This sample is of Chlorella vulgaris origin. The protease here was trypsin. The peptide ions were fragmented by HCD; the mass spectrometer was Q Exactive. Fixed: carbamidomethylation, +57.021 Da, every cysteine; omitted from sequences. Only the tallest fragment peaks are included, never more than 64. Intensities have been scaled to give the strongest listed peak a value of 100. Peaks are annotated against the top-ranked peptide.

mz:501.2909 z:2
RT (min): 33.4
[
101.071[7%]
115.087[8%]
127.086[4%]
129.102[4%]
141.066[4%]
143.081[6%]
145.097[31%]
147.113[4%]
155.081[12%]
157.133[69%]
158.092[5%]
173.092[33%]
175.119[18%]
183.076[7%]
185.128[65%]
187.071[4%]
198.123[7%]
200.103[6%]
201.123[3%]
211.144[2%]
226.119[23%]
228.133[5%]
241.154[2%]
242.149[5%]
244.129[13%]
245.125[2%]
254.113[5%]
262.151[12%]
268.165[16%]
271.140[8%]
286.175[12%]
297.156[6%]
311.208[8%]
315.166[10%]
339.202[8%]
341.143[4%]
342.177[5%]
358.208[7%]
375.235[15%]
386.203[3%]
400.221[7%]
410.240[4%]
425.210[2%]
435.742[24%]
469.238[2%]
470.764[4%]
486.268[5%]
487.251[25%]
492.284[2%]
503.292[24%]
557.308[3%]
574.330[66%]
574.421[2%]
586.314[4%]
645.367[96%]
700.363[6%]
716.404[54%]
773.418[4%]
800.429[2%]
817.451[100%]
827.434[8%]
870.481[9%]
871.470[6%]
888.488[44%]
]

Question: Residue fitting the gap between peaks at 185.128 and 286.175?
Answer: The match is threonine (T): gap 101.047, residue mass 101.048.

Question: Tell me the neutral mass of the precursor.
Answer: 1000.567 Da, where the mass equals 2 times (m/z − 1.00728).

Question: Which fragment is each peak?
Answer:
y1 +R: 175.119
y2 +S: 262.151
y3 +L: 375.235
y4 +Q: 503.292
y5 +A: 574.330
y6 +A: 645.367
y7 +A: 716.404
y8 +T: 817.451
y9 +A: 888.488
b2 +IA: 185.128
b3 +T: 286.175
y1-NH3: 158.092
y2-NH3: 245.125
y3-NH3: 358.208
y4-NH3: 486.268
y5-NH3: 557.308
y8-NH3: 800.429
y8-H2O(2+): 400.221
y9-H2O: 870.481
y9-NH3: 871.470
y9-H2O(2+): 435.742
b3-H2O: 268.165
b4-H2O: 339.202
b5-H2O: 410.240
a2: 157.133
precursor-H2O(2+): 492.284
int. AA-CO: 115.087
int. AA: 143.081
int. AT-CO: 145.097
int. AT-H2O: 155.081
int. AT: 173.092
int. AQ: 200.103
int. LS: 201.123
int. ATA-H2O: 226.119
int. QL: 242.149
int. ATA: 244.129
int. AAQ: 271.140
int. ATAA: 315.166
int. AAAQ: 342.177
immonium Q: 101.071

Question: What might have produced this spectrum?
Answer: IATAAAQLSR [0.99]